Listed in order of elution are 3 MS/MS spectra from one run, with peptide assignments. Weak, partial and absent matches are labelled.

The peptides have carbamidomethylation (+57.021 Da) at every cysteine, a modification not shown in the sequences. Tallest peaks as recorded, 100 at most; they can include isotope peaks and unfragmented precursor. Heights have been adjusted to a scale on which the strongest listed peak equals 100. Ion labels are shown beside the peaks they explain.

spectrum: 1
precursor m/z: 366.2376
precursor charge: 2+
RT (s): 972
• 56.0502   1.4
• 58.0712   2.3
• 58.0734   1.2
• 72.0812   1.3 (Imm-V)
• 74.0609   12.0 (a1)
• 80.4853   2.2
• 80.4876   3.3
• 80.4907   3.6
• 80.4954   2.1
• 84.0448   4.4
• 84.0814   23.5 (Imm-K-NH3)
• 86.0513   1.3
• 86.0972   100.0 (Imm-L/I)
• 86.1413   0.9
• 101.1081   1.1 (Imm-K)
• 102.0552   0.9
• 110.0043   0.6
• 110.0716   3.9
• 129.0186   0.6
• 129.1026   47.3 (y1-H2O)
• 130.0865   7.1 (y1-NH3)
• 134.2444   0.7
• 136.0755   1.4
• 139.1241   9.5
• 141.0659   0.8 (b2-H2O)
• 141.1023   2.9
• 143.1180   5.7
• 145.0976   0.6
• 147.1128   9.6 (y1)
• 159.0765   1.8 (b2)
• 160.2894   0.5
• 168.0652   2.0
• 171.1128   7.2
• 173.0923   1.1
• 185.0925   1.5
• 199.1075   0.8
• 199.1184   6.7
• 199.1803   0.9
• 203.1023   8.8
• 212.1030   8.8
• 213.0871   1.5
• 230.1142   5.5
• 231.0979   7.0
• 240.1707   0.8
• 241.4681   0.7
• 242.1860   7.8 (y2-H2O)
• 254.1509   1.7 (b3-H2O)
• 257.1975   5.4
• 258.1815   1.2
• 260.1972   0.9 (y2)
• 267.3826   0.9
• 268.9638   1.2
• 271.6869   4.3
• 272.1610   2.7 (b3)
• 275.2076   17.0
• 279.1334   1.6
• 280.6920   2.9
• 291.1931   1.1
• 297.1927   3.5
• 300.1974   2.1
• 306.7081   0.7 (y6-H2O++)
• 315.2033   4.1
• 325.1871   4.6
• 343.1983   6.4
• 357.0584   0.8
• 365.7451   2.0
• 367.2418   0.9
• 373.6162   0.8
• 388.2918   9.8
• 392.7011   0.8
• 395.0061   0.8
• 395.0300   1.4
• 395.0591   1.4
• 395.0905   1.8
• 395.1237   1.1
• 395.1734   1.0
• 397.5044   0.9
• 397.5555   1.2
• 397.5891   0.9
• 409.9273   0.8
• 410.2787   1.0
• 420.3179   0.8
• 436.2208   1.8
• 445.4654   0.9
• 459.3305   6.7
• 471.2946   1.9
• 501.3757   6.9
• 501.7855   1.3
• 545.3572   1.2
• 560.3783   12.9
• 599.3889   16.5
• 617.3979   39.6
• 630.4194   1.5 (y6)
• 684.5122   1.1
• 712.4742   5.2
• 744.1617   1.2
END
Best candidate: TGIVTLK, 0.40
Precursor neutral mass: 730.461 Da
Further peaks fit a co-eluting peptide: LGTALKK, charge 2, m/z 365.74; its peaks: 171.1128 [b2], 275.2076 [y2], 343.1983 [b4], 388.2918 [y3], 459.3305 [y4], 560.3783 [y5], 617.3979 [y6]

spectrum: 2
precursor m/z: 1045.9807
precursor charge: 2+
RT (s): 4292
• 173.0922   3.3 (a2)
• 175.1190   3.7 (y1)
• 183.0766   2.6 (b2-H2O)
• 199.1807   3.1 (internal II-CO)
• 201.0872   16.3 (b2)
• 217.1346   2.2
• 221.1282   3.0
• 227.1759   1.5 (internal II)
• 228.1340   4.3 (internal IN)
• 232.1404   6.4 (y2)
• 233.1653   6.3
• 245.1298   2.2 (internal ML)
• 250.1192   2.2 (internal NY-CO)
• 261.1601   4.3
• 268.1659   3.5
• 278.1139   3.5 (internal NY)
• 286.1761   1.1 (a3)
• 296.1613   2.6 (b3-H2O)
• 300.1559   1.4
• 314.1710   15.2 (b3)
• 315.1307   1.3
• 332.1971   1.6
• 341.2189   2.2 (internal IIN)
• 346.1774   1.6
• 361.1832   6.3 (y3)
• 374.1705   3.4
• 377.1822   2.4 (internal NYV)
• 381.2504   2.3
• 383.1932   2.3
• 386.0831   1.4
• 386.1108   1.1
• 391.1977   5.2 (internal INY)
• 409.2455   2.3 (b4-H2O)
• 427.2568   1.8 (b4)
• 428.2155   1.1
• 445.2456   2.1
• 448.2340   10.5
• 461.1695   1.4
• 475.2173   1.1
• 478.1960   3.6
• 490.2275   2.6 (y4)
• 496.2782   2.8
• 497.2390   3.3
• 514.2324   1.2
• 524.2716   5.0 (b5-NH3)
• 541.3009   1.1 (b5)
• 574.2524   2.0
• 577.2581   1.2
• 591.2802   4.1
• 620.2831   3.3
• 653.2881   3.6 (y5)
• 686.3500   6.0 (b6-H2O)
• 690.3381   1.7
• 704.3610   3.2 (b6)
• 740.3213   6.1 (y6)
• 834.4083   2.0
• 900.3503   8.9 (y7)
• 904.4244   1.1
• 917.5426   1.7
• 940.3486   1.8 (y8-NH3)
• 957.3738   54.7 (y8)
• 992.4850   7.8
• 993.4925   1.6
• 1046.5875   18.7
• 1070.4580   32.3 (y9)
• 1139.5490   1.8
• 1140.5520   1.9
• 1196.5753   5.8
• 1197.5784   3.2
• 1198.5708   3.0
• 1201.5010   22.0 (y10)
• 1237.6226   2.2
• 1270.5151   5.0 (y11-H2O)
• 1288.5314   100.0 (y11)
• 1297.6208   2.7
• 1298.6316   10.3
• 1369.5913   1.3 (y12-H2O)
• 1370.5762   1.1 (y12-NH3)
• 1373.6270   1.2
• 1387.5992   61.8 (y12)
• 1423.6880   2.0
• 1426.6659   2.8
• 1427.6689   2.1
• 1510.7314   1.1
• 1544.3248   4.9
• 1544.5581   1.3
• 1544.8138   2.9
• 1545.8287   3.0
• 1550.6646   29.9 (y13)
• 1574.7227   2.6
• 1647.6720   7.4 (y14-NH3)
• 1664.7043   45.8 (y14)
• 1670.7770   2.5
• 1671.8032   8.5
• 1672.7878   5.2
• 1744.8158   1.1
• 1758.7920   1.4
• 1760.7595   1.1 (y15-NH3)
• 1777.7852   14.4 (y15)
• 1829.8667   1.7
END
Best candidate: EAIINYVSMLGCSYEEGR, 0.99
PTMs: only the fixed ones; Precursor neutral mass: 2089.947 Da

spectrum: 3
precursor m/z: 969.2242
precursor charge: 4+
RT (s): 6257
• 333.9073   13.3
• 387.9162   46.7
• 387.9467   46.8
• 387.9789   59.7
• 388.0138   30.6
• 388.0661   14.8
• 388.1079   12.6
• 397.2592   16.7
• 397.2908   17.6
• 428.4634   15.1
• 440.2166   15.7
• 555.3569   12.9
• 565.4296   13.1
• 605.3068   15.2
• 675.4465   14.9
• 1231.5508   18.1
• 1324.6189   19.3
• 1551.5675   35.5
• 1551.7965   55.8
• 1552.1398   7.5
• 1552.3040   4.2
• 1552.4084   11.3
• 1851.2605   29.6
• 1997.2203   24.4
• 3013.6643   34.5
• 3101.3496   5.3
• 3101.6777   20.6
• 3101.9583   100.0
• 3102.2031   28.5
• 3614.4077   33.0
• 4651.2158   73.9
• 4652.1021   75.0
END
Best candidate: no peptide assigned
Precursor neutral mass: 3872.868 Da

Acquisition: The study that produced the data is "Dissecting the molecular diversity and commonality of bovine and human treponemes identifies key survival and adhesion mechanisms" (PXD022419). The sample: organism: Treponema phagedenis; material: cell pellet. The digest was prepared with trypsin. The experiment used Q Exactive as its mass spectrometer.